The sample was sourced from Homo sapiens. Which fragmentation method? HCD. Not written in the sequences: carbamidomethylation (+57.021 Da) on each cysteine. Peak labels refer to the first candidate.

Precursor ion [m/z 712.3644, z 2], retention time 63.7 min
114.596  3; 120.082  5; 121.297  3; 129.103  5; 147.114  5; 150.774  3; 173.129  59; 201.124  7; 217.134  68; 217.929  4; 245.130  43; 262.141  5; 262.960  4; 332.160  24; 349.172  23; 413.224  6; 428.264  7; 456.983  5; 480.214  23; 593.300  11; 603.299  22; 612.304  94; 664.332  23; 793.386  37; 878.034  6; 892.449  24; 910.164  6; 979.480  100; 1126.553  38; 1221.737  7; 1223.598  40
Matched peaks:
m/z 120.082: imm(F)
m/z 129.103: y1-H2O+
m/z 147.114: y1+
m/z 173.129: a2+
m/z 201.124: b2+
m/z 217.134: int(PF-CO)
m/z 245.130: int(PF)
m/z 262.141: y2+
m/z 332.160: int(PFS)
m/z 349.172: y3+
m/z 480.214: y4+
m/z 593.300: y5+
m/z 603.299: y11-H2O++
m/z 612.304: y11++
m/z 664.332: y6+
m/z 793.386: y7+
m/z 892.449: y8+
m/z 979.480: y9+
m/z 1126.553: y10+
m/z 1223.598: y11+
Assignment: SLPFSVEALMSDK (prob. 99%)
Modified residues: none; Elemental formula: C63H102N14O21S; Monoisotopic mass: 1422.7065 Da; Source protein: Homeobox protein MSX-2 (MSX2, P35548); Species: Homo sapiens; Neutral mass: 1422.714 Da; Order not shown by the fragments: S1-L2